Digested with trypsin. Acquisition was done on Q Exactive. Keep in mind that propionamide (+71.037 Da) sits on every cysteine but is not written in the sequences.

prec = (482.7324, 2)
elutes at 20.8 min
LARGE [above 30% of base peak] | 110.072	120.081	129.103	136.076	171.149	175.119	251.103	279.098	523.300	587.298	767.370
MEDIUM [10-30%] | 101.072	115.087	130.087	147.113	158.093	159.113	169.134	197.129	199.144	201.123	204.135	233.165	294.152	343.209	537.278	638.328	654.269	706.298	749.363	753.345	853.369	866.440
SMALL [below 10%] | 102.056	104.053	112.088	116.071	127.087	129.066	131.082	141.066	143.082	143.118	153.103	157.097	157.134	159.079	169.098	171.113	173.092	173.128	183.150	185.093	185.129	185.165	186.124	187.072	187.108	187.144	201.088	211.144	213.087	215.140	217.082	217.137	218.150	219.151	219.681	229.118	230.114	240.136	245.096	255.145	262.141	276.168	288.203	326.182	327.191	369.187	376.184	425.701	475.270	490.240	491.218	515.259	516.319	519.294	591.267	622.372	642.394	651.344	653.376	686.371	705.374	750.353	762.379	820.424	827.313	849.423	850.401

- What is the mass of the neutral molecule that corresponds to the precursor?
  Result 963.450 Da; calc: (m/z − 1.00728) × 2.

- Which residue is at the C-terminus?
  It is arginine (R).

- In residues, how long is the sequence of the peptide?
  Its length is 8 residues.

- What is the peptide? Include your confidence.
  DYVPM[Oxidation]PAR (prob. 99%)

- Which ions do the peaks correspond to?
  a2 (251.103); y5-CH4SO (523.300); y5 (587.298); y1 (175.119); b2 (279.098); immonium Y (136.076); y5^2 (294.152); y3 (343.209); y1-NH3 (158.093); immonium M (104.053); y6-CH4SO (622.372); y4 (490.240); y6 (686.371); y3-NH3 (326.182); immonium R-NH3 (112.088); y7 (849.423)
Probable second peptide in the scan: VVETGGFTR, 2+, precursor 483.26. Ions: b2 (199.144); y2 (276.168); y5 (537.278); y6 (638.328); y7 (767.370); y8 (866.440)